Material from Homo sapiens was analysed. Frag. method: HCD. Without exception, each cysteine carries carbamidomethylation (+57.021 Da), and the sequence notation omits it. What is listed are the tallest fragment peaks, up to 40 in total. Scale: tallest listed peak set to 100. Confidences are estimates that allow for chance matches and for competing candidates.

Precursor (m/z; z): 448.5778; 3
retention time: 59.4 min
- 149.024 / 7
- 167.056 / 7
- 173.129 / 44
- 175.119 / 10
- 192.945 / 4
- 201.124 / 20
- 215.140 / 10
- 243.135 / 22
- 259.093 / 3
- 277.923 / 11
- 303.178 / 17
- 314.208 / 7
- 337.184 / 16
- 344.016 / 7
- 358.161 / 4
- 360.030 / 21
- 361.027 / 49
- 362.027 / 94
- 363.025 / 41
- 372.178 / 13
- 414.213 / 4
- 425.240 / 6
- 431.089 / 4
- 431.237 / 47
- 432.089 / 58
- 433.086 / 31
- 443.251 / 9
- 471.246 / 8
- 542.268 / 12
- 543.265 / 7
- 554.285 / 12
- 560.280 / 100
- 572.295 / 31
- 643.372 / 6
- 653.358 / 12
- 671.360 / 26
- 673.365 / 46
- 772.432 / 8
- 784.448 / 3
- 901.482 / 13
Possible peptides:
* SLLEEVLEQQR - 99%
Elemental formula: C57H98N16O21
Matched intensity: 60%
Backbone bonds with an ion: 9 of 10
Protein's organism: Homo sapiens
Order not fixed by the main ion series: S1-L2
Annotation:
- 149.024 / 7 n/a
- 167.056 / 7 n/a
- 173.129 / 44 a2
- 175.119 / 10 y1
- 192.945 / 4 n/a
- 201.124 / 20 b2
- 215.140 / 10 int(LE-CO)
- 243.135 / 22 int(LE)
- 259.093 / 3 int(EE)
- 277.923 / 11 n/a
- 303.178 / 17 y2
- 314.208 / 7 b3
- 337.184 / 16 y5++
- 344.016 / 7 n/a
- 358.161 / 4 int(EEV)
- 360.030 / 21 n/a
- 361.027 / 49 n/a
- 362.027 / 94 n/a
- 363.025 / 41 n/a
- 372.178 / 13 int(LEE)
- 414.213 / 4 y3-NH3
- 425.240 / 6 b4-H2O
- 431.089 / 4 n/a
- 431.237 / 47 y3
- 432.089 / 58 n/a
- 433.086 / 31 n/a
- 443.251 / 9 b4
- 471.246 / 8 int(LEEV)
- 542.268 / 12 y4-H2O
- 543.265 / 7 n/a
- 554.285 / 12 b5-H2O
- 560.280 / 100 y4
- 572.295 / 31 b5
- 643.372 / 6 a6
- 653.358 / 12 b6-H2O
- 671.360 / 26 b6
- 673.365 / 46 y5
- 772.432 / 8 y6
- 784.448 / 3 b7
- 901.482 / 13 y7